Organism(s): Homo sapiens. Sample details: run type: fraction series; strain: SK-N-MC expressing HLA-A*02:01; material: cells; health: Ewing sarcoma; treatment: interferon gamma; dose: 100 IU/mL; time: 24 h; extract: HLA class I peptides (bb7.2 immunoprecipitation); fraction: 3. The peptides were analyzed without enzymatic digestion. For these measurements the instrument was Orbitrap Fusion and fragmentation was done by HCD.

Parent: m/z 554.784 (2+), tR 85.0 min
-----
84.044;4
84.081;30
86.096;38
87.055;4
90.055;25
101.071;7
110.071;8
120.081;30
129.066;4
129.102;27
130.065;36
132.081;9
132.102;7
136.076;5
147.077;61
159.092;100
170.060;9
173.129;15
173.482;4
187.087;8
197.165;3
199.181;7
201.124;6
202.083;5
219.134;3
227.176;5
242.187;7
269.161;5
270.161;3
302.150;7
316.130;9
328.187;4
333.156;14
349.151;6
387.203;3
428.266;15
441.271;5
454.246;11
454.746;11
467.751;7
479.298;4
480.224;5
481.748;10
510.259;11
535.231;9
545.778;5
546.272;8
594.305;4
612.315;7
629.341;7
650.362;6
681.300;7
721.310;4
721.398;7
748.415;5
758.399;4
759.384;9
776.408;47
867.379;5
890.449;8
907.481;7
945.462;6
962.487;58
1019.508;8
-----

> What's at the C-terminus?
A, that is, alanine.

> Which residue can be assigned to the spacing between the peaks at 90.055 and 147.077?
Spacing 57.022 -> glycine (G), residue mass 57.021.

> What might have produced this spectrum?
1. KLWSNFWGA: 99%

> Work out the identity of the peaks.
K-NH3 immonium = 84.081, L/I immonium = 86.096, N immonium = 87.055, y1 = 90.055, F immonium = 120.081, y2-H2O = 129.066, y2 = 147.077, W immonium = 159.092, int SN = 202.083, b2 = 242.187, y3 = 333.156, int SNF = 349.151, b3 = 428.266, y4 = 480.224, b7^2 = 481.748, b8^2 = 510.259, int WSNF = 535.231, precursor-H2O^2 = 545.778, precursor-NH3^2 = 546.272, b5-NH3 = 612.315, b5 = 629.341, y6 = 681.300, a6 = 748.415, b6-H2O = 758.399, b6-NH3 = 759.384, b6 = 776.408, y7 = 867.379, b7-NH3 = 945.462, b7 = 962.487, b8 = 1019.508
Probably co-isolated: SLWAGNPLHL (2+), giving y1 = 132.102, b2 = 201.124, y2 = 269.161, b3 = 387.203, y4 = 479.298, y6 = 650.362, y7 = 721.398, y8 = 907.481